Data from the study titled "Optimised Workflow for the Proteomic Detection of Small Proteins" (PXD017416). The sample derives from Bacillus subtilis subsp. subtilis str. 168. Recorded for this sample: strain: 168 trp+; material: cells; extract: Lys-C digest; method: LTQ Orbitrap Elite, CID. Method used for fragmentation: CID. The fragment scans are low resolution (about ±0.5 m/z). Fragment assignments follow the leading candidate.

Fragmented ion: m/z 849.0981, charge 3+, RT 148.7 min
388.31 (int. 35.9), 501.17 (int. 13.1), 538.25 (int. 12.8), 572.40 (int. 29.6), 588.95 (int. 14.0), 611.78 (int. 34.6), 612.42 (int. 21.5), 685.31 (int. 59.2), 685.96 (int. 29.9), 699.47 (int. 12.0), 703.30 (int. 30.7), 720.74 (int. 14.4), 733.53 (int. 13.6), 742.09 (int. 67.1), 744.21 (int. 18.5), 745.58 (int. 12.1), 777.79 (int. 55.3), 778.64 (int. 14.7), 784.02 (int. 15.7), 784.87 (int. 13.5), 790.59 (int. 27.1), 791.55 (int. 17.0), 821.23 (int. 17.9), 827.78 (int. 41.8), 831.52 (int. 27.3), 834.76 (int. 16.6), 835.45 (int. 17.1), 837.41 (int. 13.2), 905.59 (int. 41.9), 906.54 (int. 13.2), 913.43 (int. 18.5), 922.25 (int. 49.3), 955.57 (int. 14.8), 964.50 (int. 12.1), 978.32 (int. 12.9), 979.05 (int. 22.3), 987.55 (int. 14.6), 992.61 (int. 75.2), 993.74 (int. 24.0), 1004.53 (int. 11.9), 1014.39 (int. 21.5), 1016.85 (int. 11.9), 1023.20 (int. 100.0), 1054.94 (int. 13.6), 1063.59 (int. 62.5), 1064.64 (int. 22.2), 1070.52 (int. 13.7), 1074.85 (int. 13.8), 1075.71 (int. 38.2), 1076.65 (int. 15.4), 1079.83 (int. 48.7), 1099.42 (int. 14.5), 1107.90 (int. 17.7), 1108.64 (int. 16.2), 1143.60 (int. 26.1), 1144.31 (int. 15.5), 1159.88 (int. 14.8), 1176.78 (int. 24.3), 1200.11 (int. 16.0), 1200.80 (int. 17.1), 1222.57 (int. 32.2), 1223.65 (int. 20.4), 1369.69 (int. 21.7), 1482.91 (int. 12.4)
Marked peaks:
m/z 388.31: y4
m/z 501.17: y5
m/z 572.40: y6
m/z 703.30: y7
m/z 790.59: y8
m/z 905.59: y9
m/z 992.61: y10
m/z 1063.59: y11
m/z 1176.78: y12
m/z 588.95: y12(2+)
m/z 1159.88: y22(2+)
m/z 1004.53: b9
m/z 1075.71: b10
m/z 538.25: b10(2+)
m/z 1222.57: b11
m/z 611.78: b11(2+)
m/z 1369.69: b12
m/z 685.31: b12(2+)
m/z 1482.91: b13
m/z 742.09: b13(2+)
m/z 777.79: b14(2+)
m/z 821.23: b15(2+)
m/z 922.25: b17(2+)
m/z 1023.20: b19(2+)
m/z 1079.83: b20(2+)
m/z 1143.60: b22(2+)
m/z 1200.11: b23(2+)
m/z 1070.52: b20-H2O(2+)
m/z 987.55: b18(2+) or b9-NH3
m/z 791.55: y8 isotope
m/z 906.54: y9 isotope
m/z 993.74: y10 isotope
m/z 1064.64: y11 isotope
m/z 1076.65: b10 isotope
m/z 1223.65: b11 isotope
Candidates, best first:
  [+43.0058]-AIDQGHLPEAFFIASDSMAIGALK (confidence 0.30)